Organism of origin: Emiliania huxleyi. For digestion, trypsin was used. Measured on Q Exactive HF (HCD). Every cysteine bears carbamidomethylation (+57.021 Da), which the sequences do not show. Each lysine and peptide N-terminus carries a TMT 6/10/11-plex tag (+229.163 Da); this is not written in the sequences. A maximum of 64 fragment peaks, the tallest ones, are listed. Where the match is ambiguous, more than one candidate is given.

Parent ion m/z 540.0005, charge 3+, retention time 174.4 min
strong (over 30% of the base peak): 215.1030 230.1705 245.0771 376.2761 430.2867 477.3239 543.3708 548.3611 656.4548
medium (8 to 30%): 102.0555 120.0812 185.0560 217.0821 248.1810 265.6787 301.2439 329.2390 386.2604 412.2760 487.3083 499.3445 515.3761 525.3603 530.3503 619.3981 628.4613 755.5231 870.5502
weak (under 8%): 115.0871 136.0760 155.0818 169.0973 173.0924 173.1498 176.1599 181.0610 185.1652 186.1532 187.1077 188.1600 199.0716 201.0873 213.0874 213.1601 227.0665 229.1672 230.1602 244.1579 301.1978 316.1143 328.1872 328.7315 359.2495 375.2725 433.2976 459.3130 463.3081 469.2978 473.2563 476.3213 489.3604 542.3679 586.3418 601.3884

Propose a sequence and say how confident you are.
#1 VTLLVDEAATK 0.99

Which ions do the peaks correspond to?
immonium E (102.0555), AT-H2O internal (155.0818), AT internal (173.0924), LV-CO internal (185.1652), VD-CO internal (187.1077), EA internal (201.0873), LV internal (213.1601), VD internal (215.1030), DE-CO internal (217.0821), DE-H2O internal (227.0665), y2-H2O++ (230.1602), whole tag (230.1705), DE internal (245.0771), y3-H2O++ (265.6787), y4-H2O++ (301.1978), a1 (301.2439), DEA internal (316.1143), LVD internal (328.1872), b1 (329.2390), y1-NH3 (359.2495), y1 (376.2761), b2-H2O (412.2760), b2 (430.2867), y2-H2O (459.3130), y7-NH3++ (473.2563), y2 (477.3239), a3 (515.3761), b3-H2O (525.3603), y3-H2O (530.3503), b3 (543.3708), y3 (548.3611), y9-NH3++ (586.3418), y4-H2O (601.3884), y4 (619.3981), a4 (628.4613), b4 (656.4548), b5 (755.5231), b6 (870.5502)

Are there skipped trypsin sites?
No site was missed.